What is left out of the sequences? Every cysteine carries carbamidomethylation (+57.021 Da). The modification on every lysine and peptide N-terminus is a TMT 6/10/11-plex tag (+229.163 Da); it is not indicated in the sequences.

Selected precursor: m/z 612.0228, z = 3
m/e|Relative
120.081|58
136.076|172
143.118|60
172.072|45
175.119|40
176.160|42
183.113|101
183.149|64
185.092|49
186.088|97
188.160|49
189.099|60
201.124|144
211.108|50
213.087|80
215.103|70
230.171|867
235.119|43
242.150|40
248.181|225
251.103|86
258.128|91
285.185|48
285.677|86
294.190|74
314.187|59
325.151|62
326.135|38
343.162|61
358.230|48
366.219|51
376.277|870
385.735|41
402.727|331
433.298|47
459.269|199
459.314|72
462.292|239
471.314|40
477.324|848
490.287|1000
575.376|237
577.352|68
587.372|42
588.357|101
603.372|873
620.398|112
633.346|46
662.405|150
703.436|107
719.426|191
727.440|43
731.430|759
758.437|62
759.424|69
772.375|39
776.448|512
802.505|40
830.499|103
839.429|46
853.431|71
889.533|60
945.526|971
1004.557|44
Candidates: {"PYIQVDIGGGQTK": "99%"}
Chemical formula: C77[13C]8H138N18[15N]2O24
Precursor error: +3.5 ppm
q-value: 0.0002
From protein: Endoplasmic reticulum chaperone BiP (Hspa5, P20029)
Protein positions: 127-139
Organism: Mus musculus
Stretches of unproven order: P1-Y2, G10-Q11
What each peak is: 490.287: b(2); 945.526: b(6); 603.372: b(3); 376.277: y(1); 230.171: intact tag; 477.324: y(2); 731.430: b(4); 776.448: y(6); 462.292: a(2); 575.376: a(3); 719.426: y(5); 136.076: Y immonium; 662.405: y(4); 703.436: a(4); 830.499: b(5); 588.357: y(3)-NH3; 186.088: internal GQ; 294.190: y(3)-H2O(2+); 459.314: y(2)-H2O; 215.103: internal VD; 759.424: y(6)-NH3; 758.437: y(6)-H2O; 343.162: internal QVD; 889.533: y(7); 172.072: internal GGG; 1004.557: y(8); 587.372: y(3)-H2O; 802.505: a(5); 242.150: internal IQ

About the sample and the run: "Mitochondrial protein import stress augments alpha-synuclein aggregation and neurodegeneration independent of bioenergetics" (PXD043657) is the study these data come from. The sample was taken from Mus musculus. Conditions of this sample: material: spinal cord, Triton X-100 insoluble fraction; extract: 0.5% Triton X-100 insoluble fraction. Proteins were cut into peptides with trypsin. Instrument: Orbitrap Fusion Lumos.